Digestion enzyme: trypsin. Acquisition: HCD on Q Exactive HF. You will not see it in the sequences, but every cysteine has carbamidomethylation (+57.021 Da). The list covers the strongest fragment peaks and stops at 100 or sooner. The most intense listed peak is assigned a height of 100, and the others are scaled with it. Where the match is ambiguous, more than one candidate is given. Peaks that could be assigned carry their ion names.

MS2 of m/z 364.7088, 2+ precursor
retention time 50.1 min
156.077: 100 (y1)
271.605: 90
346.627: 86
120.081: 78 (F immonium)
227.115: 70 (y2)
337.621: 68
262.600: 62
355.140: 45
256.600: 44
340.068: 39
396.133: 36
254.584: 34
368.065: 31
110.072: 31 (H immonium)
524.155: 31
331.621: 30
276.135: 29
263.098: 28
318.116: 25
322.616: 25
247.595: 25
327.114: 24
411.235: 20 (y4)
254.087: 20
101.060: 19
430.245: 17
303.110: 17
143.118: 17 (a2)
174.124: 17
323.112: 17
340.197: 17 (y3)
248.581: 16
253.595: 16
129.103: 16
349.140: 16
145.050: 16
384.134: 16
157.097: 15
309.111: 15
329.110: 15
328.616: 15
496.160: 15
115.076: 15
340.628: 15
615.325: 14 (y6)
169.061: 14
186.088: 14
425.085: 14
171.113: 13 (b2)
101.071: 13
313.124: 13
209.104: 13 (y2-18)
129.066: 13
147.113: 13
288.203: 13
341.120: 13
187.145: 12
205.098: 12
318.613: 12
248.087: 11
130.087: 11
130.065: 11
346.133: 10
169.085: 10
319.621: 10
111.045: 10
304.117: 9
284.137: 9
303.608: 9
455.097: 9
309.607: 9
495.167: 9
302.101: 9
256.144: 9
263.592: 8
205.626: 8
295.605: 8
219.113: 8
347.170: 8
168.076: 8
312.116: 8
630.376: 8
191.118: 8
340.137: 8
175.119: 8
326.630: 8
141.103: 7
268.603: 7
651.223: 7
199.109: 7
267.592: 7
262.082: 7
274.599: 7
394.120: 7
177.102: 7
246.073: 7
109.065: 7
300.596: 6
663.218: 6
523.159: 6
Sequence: LGFAIAH, probability 99%
Modified residues: none; Precursor mass error: +1.8 ppm; Bond coverage: 6 of 6; Specificity: one end was not made by the enzyme; Residues the ladder does not order: none